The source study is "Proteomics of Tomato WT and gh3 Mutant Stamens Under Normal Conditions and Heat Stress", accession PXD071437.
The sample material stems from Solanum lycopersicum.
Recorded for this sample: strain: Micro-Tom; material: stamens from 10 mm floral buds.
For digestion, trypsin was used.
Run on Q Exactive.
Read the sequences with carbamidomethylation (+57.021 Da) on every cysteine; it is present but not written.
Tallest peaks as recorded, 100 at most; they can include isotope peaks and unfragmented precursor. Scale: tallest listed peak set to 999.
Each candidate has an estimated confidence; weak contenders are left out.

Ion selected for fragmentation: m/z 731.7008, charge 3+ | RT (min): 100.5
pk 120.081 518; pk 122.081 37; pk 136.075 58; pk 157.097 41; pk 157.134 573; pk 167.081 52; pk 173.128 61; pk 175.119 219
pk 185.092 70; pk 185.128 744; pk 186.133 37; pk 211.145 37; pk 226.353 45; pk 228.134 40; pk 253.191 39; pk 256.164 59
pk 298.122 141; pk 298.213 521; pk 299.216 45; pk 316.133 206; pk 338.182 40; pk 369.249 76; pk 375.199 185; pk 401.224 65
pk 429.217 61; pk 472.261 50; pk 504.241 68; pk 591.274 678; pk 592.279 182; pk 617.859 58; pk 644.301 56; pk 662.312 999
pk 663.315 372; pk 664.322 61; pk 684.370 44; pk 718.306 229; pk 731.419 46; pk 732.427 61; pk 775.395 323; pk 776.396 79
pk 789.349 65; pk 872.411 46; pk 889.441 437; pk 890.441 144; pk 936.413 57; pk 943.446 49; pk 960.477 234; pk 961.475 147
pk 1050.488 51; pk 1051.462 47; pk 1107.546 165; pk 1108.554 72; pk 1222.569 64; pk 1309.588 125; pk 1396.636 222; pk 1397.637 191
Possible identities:
1. AIIAPSMLSSDFANLASEAER	confident
Modifications: none | Chemical formula: C94H153N25O33S | Monoisotopic mass: 2192.0783 Da | Precursor error: +1.0 ppm | Intensity explained: 87% | Bond coverage: 15 of 20 | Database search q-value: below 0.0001 | Protein: Ribulose-phosphate 3-epimerase (LOC101262009, A0A3Q7GCG9) | Location: 4-24 | Precursor neutral mass: 2192.081 Da | Order taken from the database: A1-I2, P5-M7, A19-E20
Matched peaks: y1 at 175.119; y3 at 375.199; y4 at 504.241; y5 at 591.274; y6 at 662.312; y7 at 775.395; y8 at 889.441; y9 at 960.477; y10 at 1107.546; y11 at 1222.569; y13 at 1396.636; b2 at 185.128; b3 at 298.213; b4 at 369.249; b7 at 684.370; y6-H2O at 644.301; y8-NH3 at 872.411; y9-NH3 at 943.446; a2 at 157.134; int PS-CO at 157.097; int PS-H2O at 167.081; int PS at 185.092; int NL at 228.134; int PSM-H2O at 298.122; int PSM at 316.133; int PSML at 429.217; imm(F) at 120.081; b2 13C at 186.133; b3 13C at 299.216; y5 13C at 592.279; y6 13C at 663.315; y6 13C2 at 664.322; y7 13C at 776.396; y8 13C at 890.441; y9 13C at 961.475; y10 13C at 1108.554; y13 13C at 1397.637